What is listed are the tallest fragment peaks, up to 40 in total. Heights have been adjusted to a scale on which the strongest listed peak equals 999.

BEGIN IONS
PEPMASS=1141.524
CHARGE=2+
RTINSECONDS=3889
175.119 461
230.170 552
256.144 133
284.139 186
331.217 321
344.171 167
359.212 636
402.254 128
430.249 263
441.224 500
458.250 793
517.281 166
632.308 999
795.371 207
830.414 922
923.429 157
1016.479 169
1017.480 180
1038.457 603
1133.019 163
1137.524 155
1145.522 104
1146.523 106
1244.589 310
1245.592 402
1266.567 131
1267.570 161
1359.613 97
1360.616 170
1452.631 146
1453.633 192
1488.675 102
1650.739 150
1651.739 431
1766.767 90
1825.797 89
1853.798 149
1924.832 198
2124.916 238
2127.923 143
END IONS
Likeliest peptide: (tmt)-EASDYQDVEADATAEPWR [99%]
Elemental formula: C95[13C]4H145N24[15N]O37 | Calculated mass: 2281.0338 Da | Share of listed intensity explained: 86% | Bond coverage: 12 of 17 | Species: Drosophila melanogaster
Peaks accounted for: y(1) (175.119), whole tag (230.170), internal-PW-CO (256.144), internal-PW (284.139), a(1) (331.217), y(2)-NH3 (344.171), b(1) (359.212), a(2) (402.254), b(2) (430.249), y(3)-NH3 (441.224), y(3) (458.250), b(3) (517.281), b(4) (632.308), b(5) (795.371), y(7) (830.414), b(6) (923.429), y(9) (1016.479), y(9) 13C (1017.480), b(7) (1038.457), precursor-NH3^2 (1133.019), b(8) (1137.524), y(10) (1145.522), y(10) 13C (1146.523), y(11) (1244.589), y(11) 13C (1245.592), b(9) (1266.567), b(9) 13C (1267.570), y(12) (1359.613), b(11) (1452.631), b(11) 13C (1453.633), y(14) (1650.739)

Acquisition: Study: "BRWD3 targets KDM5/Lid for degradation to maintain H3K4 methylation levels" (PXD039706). The specimen is from Drosophila melanogaster. Experimental condition: material: embryos; time: 18-24 h after egg laying; extract: anti-HA immunoprecipitation; mixed conditions: BRWD3-HA IP and Oregon-R control IP, 3 replicates each. Protease used: trypsin. Run on Orbitrap Fusion, fragmented with HCD.